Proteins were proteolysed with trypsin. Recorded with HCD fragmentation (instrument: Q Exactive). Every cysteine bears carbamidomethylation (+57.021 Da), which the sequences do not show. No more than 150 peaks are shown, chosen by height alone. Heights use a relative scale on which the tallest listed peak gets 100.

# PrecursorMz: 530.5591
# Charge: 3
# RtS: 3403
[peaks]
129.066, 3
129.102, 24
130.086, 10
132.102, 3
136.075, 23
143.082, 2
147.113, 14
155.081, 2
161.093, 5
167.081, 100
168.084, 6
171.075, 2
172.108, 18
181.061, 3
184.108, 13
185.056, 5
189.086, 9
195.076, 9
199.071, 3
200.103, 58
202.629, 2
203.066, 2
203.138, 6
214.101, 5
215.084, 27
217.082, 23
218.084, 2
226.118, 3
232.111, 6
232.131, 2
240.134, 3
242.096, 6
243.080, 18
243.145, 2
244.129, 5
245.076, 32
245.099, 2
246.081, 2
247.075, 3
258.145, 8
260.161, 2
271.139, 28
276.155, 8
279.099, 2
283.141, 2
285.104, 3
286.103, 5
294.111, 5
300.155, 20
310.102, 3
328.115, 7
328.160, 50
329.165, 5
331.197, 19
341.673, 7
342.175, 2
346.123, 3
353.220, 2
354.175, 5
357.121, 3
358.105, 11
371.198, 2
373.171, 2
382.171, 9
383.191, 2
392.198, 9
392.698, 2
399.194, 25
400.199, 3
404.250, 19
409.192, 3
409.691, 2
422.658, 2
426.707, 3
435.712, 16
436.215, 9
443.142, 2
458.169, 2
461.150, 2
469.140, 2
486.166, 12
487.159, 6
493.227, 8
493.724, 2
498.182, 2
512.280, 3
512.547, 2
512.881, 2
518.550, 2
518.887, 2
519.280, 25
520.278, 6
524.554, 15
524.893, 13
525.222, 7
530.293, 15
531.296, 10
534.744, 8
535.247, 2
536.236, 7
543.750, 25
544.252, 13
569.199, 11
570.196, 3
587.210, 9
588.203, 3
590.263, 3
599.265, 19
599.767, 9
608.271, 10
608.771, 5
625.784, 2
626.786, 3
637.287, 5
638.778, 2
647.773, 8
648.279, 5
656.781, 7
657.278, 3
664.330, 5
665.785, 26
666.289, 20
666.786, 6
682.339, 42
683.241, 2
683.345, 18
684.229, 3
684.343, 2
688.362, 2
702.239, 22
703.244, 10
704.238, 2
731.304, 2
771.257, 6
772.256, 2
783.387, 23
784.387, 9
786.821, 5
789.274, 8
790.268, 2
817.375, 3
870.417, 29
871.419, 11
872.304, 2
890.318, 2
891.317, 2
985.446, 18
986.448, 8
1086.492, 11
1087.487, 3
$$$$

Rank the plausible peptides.
1) QMDETDSTYDKEK, 99%

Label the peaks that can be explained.
  129.10 y_1-H2O
  130.09 y_1-NH3
  136.08 immonium Y
  147.11 y_1
  161.09 int(ST-CO)
  171.08 int(ST-H2O)
  185.06 int(DS-H2O)
  189.09 int(ST)
  199.07 int(TD-H2O)
  202.63 y_3²⁺
  203.07 int(DS)
  217.08 int(TD)
  218.08 int(TD) 13C
  232.11 a_2
  242.10 b_2-H2O
  243.08 b_2-NH3
  244.13 int(DK)
  245.08 int(DE)
  246.08 int(DE) 13C
  247.08 int(MD)
  258.15 y_2-H2O
  276.16 y_2
  279.10 int(YD)
  328.12 int(DET-H2O)
  341.67 y_5²⁺
  342.18 y_5²⁺ 13C
  346.12 int(DET)
  357.12 b_3-H2O
  358.11 b_3-NH3
  373.17 int(DKE)
  383.19 y_6-H2O²⁺
  392.20 y_6²⁺
  392.70 y_6²⁺ 13C
  404.25 y_3
  426.71 y_7-H2O²⁺
  435.71 y_7²⁺
  436.22 y_7²⁺ 13C
  461.15 int(DETD)
  486.17 b_4-H2O
  493.23 y_8²⁺
  493.72 y_8²⁺ 13C
  519.28 y_4
  524.55 prec-H2O³⁺
  524.89 prec-H2O³⁺ 13C
  534.74 y_9-H2O²⁺
  535.25 y_9-H2O²⁺ 13C
  536.24 int(YDKE)
  543.75 y_9²⁺
  544.25 y_9²⁺ 13C
  587.21 b_5-H2O
  599.27 y_10-H2O²⁺
  599.77 y_10-H2O²⁺ 13C
  608.27 y_10²⁺
  608.77 y_10²⁺ 13C
  656.78 y_11-H2O²⁺
  657.28 y_11-H2O²⁺ 13C
  664.33 y_5-H2O
  665.79 y_11²⁺
  666.29 y_11²⁺ 13C
  666.79 y_11²⁺ 13C2
  682.34 y_5
  683.35 y_5 13C
  684.34 y_5 13C2
  702.24 b_6-H2O
  703.24 b_6-H2O 13C
  731.30 y_12²⁺
  783.39 y_6
  784.39 y_6 13C
  789.27 b_7-H2O
  870.42 y_7
  871.42 y_7 13C
  890.32 b_8-H2O
  891.32 b_8-H2O 13C
  985.45 y_8
  986.45 y_8 13C
  1086.49 y_9
  1087.49 y_9 13C